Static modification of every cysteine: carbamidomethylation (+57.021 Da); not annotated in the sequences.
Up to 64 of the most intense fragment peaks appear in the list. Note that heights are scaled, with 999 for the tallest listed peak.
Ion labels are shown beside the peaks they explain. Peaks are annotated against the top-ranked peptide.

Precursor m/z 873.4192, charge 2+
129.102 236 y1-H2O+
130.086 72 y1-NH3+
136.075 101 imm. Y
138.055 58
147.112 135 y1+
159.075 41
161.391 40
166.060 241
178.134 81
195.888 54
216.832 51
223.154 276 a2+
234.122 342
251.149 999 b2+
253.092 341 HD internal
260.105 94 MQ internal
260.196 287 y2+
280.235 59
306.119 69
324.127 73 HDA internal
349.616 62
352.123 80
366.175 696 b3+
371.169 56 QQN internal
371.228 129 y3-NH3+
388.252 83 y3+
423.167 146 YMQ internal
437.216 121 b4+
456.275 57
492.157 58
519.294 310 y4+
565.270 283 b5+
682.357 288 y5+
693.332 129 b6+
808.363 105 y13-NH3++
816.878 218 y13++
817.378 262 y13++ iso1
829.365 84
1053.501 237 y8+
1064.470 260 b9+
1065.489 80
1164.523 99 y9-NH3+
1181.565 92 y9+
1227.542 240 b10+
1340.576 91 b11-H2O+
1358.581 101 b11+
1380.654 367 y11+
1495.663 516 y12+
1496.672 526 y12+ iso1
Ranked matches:
1) LHDAQQNQEYMQLK (99%)
Modified residues: none
Share of listed intensity explained: 85%
Bond coverage: 11 of 13
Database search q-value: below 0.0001
Protein: GOLIM4 (MEDL_21314, A0A8S3RPS2)
Protein positions: 118-131
Species: Mytilus edulis
Measured neutral mass: 1744.824 Da

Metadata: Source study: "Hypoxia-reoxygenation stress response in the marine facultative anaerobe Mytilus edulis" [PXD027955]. The specimen is from Mytilus edulis. Experimental condition: material: digestive gland mitochondria; extract: phosphoprotein enrichment; treatment: hypoxia-reoxygenation (10 min anoxia, 15 min reoxygenation). Cleavage enzyme: trypsin. Source instrument: Q Exactive.